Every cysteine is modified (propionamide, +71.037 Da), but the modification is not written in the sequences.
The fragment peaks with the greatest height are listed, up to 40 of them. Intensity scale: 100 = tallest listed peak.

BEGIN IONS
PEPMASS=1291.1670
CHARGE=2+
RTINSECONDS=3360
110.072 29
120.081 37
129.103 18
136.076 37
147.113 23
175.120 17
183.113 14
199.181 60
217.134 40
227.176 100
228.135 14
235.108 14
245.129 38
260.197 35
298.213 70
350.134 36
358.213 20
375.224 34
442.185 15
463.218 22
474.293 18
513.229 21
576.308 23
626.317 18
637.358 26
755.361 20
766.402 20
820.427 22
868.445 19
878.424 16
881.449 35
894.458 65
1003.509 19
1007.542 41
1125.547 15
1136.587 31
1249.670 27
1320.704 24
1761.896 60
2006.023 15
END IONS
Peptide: LLAYDPFPSEQALELGAEYVDLK
Certainty: 0.90
Modifications: none; Elemental formula: C120H181N25O38; Calculated monoisotopic mass: 2580.2999 Da; Matched intensity: 85%; Neutral mass: 2580.319 Da
Peak identities:
147.113  y(1) +K
260.197  y(2) +L
375.224  y(3) +D
474.293  y(4) +V
637.358  y(5) +Y
766.402  y(6) +E
894.458  y(8) +GA
1007.542  y(9) +L
1136.587  y(10) +E
1249.670  y(11) +L
1320.704  y(12) +A
1761.896  y(16)
881.449  y(16)++
2006.023  y(18) +PF
1003.509  y(18)++
227.176  b(2) +LL
298.213  b(3) +A
576.308  b(5) +YD
820.427  b(7) +PF
129.103  y(1)-H2O
199.181  a(2)
217.134  internal-PF-CO
235.108  internal-AY
245.129  internal-PF
350.134  internal-AYD
463.218  internal-LAYD
513.229  internal-PSEQA
626.317  internal-PSEQAL
120.081  F immonium
136.076  Y immonium

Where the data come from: Peptides were generated by digestion with trypsin. Mass spectrometer used: Q Exactive.